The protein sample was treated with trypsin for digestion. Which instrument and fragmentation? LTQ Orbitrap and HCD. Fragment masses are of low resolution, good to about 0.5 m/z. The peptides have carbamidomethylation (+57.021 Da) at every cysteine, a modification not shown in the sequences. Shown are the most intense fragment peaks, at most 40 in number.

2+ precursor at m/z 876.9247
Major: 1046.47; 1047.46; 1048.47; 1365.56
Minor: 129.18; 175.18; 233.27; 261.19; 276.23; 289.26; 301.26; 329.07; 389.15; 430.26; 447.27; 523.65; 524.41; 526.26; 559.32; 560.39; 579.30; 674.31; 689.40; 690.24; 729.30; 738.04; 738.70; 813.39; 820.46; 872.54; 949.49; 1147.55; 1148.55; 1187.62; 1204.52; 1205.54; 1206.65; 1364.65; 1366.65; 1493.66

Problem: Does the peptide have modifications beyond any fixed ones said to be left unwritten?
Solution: The answer is no.

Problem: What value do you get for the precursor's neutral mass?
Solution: Mass (neutral) 1751.835 Da, computed as (m/z − 1.00728) × 2.

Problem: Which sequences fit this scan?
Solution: {"LFQCGTPECTSAILR": "high, 99%"}

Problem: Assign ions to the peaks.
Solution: 175.18 y(1)+, 233.27 a(2)+, 261.19 b(2)+, 389.15 b(3)+, 523.65 y(9)++, 559.32 y(5)+, 689.40 b(6)-H2O+, 738.04 y(13)-H2O++, 820.46 y(7)+, 949.49 y(8)+, 1046.47 y(9)+, 1147.55 y(10)+, 1148.55 y(10)+ isotope, 1187.62 y(11)-NH3+, 1204.52 y(11)+, 1364.65 y(12)+